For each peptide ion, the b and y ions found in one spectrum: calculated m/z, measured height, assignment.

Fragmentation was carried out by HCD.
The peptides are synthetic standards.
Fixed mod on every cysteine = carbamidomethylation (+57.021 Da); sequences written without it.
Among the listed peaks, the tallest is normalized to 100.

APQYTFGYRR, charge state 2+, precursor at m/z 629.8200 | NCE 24
	175.119  100 "y1"
	594.301  89 "y9²⁺"
	545.775  64 "y8²⁺"
	1084.521  60 "b9"
	962.484  42 "y7"
	799.421  28 "y6"
	481.746  22 "y7²⁺"
	169.097  22 "b2"
	460.219  21 "b4"
	297.156  20 "b3"
	698.373  19 "y5"
	551.305  13 "y4"
	561.267  10 "b5"
	708.335  9 "b6"
	1090.543  9 "y8"

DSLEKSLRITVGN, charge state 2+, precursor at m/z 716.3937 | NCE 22
	621.856  100 "b11²⁺"
	658.880  69 "y12²⁺"
	650.367  61 "b12²⁺"
	659.383  60 "y6"
	859.500  51 "y8"
	445.193  27 "b4"
	572.322  23 "b10²⁺"
	615.364  17 "y11²⁺"
	987.595  16 "y9"
	558.822  15 "y10²⁺"
	494.301  14 "y9²⁺"
	772.468  11 "y7"
	289.151  11 "y3"
	1042.589  11 "b9"
	573.288  10 "b5"
	1143.637  9 "b10"
	190.082  9 "y2"
	390.198  9 "y4"
	133.061  8 "y1"
	929.505  8 "b8"
	1116.637  8 "y10"
	316.150  7 "b3"
	660.320  6 "b6"

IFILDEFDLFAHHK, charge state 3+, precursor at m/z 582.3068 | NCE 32
	261.160  100 "b2"
	686.338  63 "y11²⁺"
	742.880  58 "y12²⁺"
	1258.585  35 "y10"
	867.447  35 "y7"
	629.796  33 "y10²⁺"
	284.172  28 "y2"
	639.336  27 "y5"
	1014.516  26 "y8"
	492.268  24 "y4"
	421.231  22 "y3"
	1371.669  21 "y11"
	752.420  20 "y6"
	572.283  15 "y9²⁺"
	1143.558  15 "y9"
	147.113  14 "y1"
	816.414  13 "y13²⁺"
	374.244  12 "b3"

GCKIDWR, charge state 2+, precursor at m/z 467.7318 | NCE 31
	361.198  100 "y2"
	589.309  25 "y4"
	717.404  23 "y5"
	476.225  16 "y3"
	359.206  11 "y5²⁺"
	218.059  11 "b2"
	574.265  10 "b5"
	439.221  7 "y6²⁺"
	175.119  6 "y1"
	459.238  6 "b4"
	346.154  3 "b3"
	760.345  1 "b6"
	877.435  1 "y6"

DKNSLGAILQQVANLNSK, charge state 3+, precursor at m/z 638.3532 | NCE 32
	646.352  100 "y6"
	799.431  65 "b8"
	745.420  59 "y7"
	686.347  49 "b7"
	873.479  39 "y8"
	575.315  30 "y5"
	348.188  23 "y3"
	1001.537  22 "y9"
	912.515  20 "b9"
	461.272  18 "y4"
	558.288  16 "b5"
	234.145  11 "y2"
	1040.573  9 "b10"
	1114.621  7 "y10"
	400.219  7 "b8²⁺"
	1168.632  6 "b11"
	615.310  6 "b6"
	244.129  5 "b2"
	520.790  4 "b10²⁺"
	584.820  4 "b11²⁺"
	456.761  4 "b9²⁺"
	147.113  4 "y1"
	358.172  4 "b3"
	445.204  3 "b4"
	501.272  3 "y9²⁺"
	343.677  3 "b7²⁺"
	634.354  2 "b12²⁺"